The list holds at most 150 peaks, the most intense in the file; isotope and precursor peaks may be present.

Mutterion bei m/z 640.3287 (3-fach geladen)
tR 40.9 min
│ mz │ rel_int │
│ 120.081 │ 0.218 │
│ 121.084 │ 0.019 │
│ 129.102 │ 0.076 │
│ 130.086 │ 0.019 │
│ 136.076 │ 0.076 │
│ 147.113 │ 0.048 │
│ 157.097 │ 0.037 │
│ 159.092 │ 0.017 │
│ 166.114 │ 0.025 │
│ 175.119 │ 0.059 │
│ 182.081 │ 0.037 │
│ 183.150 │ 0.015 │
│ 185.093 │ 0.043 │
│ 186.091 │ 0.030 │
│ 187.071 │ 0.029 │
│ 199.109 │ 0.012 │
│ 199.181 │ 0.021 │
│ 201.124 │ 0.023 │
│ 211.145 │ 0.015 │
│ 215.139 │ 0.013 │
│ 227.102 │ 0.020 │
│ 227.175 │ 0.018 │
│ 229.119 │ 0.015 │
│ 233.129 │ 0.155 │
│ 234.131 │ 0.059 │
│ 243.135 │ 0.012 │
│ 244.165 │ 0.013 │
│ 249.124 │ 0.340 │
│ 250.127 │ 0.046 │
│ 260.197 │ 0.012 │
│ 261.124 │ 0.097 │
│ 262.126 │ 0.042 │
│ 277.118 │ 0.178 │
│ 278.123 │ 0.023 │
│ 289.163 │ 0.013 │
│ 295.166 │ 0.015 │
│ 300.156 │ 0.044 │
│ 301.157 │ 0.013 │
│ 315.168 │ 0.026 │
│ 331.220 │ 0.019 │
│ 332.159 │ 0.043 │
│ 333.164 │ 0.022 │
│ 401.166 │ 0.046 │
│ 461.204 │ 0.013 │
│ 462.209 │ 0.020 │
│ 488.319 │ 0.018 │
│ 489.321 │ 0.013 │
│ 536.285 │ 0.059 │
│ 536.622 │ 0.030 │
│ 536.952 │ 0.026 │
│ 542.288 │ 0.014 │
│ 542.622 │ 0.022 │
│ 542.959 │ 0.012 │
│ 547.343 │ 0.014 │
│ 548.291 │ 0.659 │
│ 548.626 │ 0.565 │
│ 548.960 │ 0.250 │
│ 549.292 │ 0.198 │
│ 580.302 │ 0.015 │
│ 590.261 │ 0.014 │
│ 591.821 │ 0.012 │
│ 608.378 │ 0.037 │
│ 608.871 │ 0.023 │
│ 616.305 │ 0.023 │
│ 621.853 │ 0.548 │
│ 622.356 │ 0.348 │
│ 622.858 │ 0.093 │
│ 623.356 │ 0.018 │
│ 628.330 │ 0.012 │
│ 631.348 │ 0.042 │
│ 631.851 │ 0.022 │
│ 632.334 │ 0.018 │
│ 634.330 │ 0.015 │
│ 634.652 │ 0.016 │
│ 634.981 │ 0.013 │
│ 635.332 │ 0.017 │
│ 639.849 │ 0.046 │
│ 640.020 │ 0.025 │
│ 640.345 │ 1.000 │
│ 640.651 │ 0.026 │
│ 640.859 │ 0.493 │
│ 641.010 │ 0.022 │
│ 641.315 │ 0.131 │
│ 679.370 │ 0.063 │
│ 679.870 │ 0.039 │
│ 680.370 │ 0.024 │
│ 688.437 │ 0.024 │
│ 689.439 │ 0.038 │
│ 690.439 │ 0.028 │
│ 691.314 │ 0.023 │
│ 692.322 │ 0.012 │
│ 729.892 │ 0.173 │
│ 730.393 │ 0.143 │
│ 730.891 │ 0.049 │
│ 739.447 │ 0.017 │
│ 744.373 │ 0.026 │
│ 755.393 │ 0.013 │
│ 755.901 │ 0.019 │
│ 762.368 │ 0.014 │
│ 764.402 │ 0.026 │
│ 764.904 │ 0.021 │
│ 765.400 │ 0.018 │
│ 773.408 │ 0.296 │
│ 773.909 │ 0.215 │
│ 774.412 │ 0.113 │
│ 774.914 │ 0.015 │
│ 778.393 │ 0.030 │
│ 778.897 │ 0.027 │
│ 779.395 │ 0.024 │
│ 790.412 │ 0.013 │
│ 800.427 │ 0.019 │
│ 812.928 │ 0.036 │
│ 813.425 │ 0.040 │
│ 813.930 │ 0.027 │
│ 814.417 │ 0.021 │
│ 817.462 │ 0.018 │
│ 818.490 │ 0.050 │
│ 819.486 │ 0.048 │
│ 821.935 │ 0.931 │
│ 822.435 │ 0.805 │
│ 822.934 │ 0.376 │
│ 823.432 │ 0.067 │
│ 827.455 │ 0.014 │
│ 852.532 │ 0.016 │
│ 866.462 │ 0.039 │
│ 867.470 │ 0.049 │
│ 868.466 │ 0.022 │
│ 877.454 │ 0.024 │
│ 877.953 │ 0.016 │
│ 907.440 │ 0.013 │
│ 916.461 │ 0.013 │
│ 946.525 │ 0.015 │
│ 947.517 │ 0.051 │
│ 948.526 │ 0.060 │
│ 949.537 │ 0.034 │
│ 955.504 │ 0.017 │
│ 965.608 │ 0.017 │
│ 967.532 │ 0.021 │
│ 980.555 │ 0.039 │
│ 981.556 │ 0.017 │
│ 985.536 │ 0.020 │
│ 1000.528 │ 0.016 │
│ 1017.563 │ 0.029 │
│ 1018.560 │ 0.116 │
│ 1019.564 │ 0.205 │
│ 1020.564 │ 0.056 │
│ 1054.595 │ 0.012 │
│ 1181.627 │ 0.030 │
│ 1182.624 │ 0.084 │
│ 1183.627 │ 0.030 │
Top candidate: FEPSTDPLVVTC[Carbamidomethyl]LERR
Assignment confidence: strong
Formula: C83H135N23O27S
Monoisotopic mass: 1917.9618 Da
Error: +1.3 ppm
Backbone bonds with an ion: 7 of 15
Precursor neutral mass: 1917.964 Da
Order not shown by the fragments: F1-E2, P7-E14
Fragment annotation: {"821.935": "y14^2", "822.435": "y14^2 13C", "548.291": "y14^3", "548.626": "y14^3 13C", "621.853": "y10^2", "822.934": "y14^2 13C2", "622.356": "y10^2 13C", "249.124": "a2", "773.408": "y13^2", "548.960": "y14^3 13C2", "120.081": "imm F", "773.909": "y13^2 13C", "549.292": "y14^3 13C3", "277.118": "b2", "729.892": "y12^2", "730.393": "y12^2 13C", "774.412": "y13^2 13C2", "622.858": "y10^2 13C2", "823.432": "y14^2 13C3", "679.370": "y11^2", "175.119": "y1", "730.891": "y12^2 13C2", "401.166": "internal PSTD", "250.127": "a2 13C", "185.093": "internal PS", "813.425": "y14-NH3^2", "679.870": "y11^2 13C", "157.097": "internal PS-CO", "812.928": "y14-H2O^2", "813.930": "y14-NH3^2 13C", "764.402": "y13-H2O^2", "166.114": "y2^2", "680.370": "y11^2 13C2", "877.454": "y15-H2O^2", "278.123": "b2 13C", "201.124": "internal VT", "764.904": "y13-H2O^2 13C", "227.102": "internal EP", "331.220": "y2", "121.084": "imm F 13C", "623.356": "y10^2 13C3", "765.400": "y13-H2O^2 13C2", "877.953": "y15-H2O^2 13C", "634.652": "precursor-NH3^3", "774.914": "y13^2 13C3", "211.145": "internal PL", "634.330": "precursor-H2O^3", "183.150": "internal PL-CO", "461.204": "b4", "215.139": "internal LE-CO", "916.461": "y7-NH3", "634.981": "precursor-NH3^3 13C", "243.135": "internal LE", "199.109": "internal EP-CO"}

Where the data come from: The sample: run type: standard. Frag. method: HCD. Source: synthetic peptides.